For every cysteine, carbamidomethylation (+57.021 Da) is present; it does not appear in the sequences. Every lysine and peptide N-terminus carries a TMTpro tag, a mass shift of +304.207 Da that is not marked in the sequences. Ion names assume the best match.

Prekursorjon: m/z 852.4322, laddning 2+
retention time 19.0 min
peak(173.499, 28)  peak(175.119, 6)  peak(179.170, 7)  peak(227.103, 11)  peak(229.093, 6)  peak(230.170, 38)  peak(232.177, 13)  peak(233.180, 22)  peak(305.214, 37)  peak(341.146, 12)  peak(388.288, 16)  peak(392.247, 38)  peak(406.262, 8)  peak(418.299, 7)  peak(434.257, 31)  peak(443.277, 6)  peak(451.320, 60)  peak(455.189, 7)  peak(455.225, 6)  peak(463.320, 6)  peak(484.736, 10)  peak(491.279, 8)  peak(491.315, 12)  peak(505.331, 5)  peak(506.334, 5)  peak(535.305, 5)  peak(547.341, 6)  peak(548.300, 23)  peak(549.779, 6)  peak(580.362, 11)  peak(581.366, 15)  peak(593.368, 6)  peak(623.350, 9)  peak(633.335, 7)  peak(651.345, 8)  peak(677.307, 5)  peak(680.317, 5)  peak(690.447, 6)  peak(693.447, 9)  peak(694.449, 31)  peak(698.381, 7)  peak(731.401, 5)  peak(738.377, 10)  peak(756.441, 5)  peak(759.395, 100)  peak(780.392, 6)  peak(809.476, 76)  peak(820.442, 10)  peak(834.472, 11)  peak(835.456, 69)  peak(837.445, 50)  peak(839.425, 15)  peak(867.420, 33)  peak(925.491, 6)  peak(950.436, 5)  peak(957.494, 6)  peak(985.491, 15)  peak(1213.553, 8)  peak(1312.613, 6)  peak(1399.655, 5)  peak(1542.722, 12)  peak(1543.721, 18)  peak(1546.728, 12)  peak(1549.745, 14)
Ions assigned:
305.21 → tag ion
392.25 → b1
451.32 → y1
463.32 → a2
491.32 → b2
580.36 → y2
623.35 → a3
633.34 → b3-H2O
651.35 → b3
738.38 → b4
837.45 → y4
839.43 → a5
867.42 → b5
1213.55 → y7
1312.61 → y8
Potential peptides:
* SVCSEPCEK [confident, 99%]
Modified residues: only the fixed ones
Calculated mass: 1702.8515 Da
Error: -1.0 ppm
Explained intensity: 29%
Source protein: Metabotropic glutamate receptor 5 (Grm5, P31424)
Residues: 508-516
Protein's organism: Rattus norvegicus
Precursor neutral mass: 1702.850 Da

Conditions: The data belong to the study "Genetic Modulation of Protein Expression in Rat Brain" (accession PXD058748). The sample was sourced from Rattus norvegicus. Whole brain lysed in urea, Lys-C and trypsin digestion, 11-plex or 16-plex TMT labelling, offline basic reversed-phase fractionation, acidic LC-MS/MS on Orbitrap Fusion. Recorded for this sample: material: whole brain. enzyme=trypsin. The instrument in this experiment was Orbitrap Fusion; ions were fragmented by HCD.